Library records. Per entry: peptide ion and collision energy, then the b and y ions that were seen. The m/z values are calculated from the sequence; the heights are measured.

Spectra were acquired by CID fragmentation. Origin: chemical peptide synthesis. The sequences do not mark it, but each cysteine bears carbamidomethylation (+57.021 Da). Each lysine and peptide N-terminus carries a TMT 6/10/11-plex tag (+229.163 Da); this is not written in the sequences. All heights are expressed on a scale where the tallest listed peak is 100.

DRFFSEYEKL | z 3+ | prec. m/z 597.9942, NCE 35
Mz 251.153 Int 11 <b2^2>
Mz 345.197 Int 19 <b1>
Mz 391.237 Int 1 <y4^2>
Mz 398.221 Int 3 <b4^2>
Mz 441.737 Int 22 <b5^2>
Mz 455.758 Int 2 <y5^2>
Mz 489.360 Int 79 <y2>
Mz 499.274 Int 3 <y6^2>
Mz 501.298 Int 4 <b2>
Mz 506.258 Int 100 <b6^2>
Mz 572.808 Int 2 <y7^2>
Mz 587.790 Int 39 <b7^2>
Mz 618.402 Int 34 <y3>
Mz 648.367 Int 2 <b3>
Mz 652.311 Int 66 <b8^2>
Mz 724.393 Int 35 <y9^2>
Mz 781.466 Int 83 <y4>
Mz 795.435 Int 6 <b4>
Mz 830.940 Int 6 <b9^2>
Mz 882.467 Int 2 <b5>
Mz 910.508 Int 7 <y5>
Mz 997.540 Int 8 <y6>
Mz 1011.510 Int 6 <b6>
Mz 1144.609 Int 3 <y7>
Mz 1174.573 Int 4 <b7>
Mz 1291.677 Int 4 <y8>
Mz 1303.616 Int 4 <b8>

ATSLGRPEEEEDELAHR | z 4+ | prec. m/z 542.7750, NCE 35
Mz 175.119 Int 5 <y1>
Mz 192.111 Int 2 <y3^2>
Mz 248.653 Int 7 <y4^2>
Mz 312.178 Int 18 <y2>
Mz 313.174 Int 8 <y5^2>
Mz 370.688 Int 13 <y6^2>
Mz 383.215 Int 64 <y3>
Mz 408.250 Int 15 <b6^2>
Mz 435.209 Int 5 <y7^2>
Mz 451.869 Int 1 <y11^3>
Mz 489.287 Int 6 <b3>
Mz 496.299 Int 35 <y4>
Mz 499.731 Int 2 <y8^2>
Mz 521.298 Int 13 <b8^2>
Mz 522.910 Int 2 <y13^3>
Mz 564.252 Int 2 <y9^2>
Mz 585.819 Int 24 <b9^2>
Mz 589.615 Int 1 <y15^3>
Mz 602.371 Int 2 <b4>
Mz 625.342 Int 11 <y5>
Mz 650.341 Int 66 <b10^2>
Mz 659.393 Int 2 <b5>
Mz 677.299 Int 6 <y11^2>
Mz 714.862 Int 50 <b11^2>
Mz 740.369 Int 10 <y6>
Mz 772.375 Int 54 <b12^2>
Mz 783.861 Int 2 <y13^2>
Mz 836.897 Int 100 <b13^2>
Mz 869.411 Int 2 <y7>
Mz 893.439 Int 10 <b14^2>
Mz 928.957 Int 9 <b15^2>

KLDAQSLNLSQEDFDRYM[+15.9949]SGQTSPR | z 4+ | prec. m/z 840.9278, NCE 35
Mz 408.273 Int 14 <b3^2>
Mz 443.792 Int 1 <b4^2>
Mz 507.821 Int 4 <b5^2>
Mz 551.337 Int 4 <b6^2>
Mz 568.914 Int 2 <y14^3>
Mz 599.785 Int 5 <y10^2>
Mz 607.879 Int 3 <b7^2>
Mz 664.901 Int 9 <b8^2>
Mz 700.512 Int 2 <b2>
Mz 721.443 Int 6 <b9^2>
Mz 730.833 Int 7 <y12^2>
Mz 732.363 Int 2 <y7>
Mz 764.959 Int 2 <b10^2>
Mz 773.750 Int 2 <b16^3>
Mz 788.346 Int 3 <y13^2>
Mz 815.539 Int 3 <b3>
Mz 825.712 Int 100 <y21^3>
Mz 893.509 Int 2 <b12^2>
Mz 951.023 Int 8 <b13^2>
Mz 960.413 Int 4 <y16^2>
Mz 1016.955 Int 2 <y17^2>
Mz 1042.462 Int 3 <y9>
Mz 1062.864 Int 1 <b24^3>
Mz 1073.977 Int 2 <y18^2>
Mz 1082.070 Int 5 <b15^2>
Mz 1130.519 Int 1 <y19^2>
Mz 1241.653 Int 6 <b17^2>
Mz 1273.582 Int 6 <y22^2>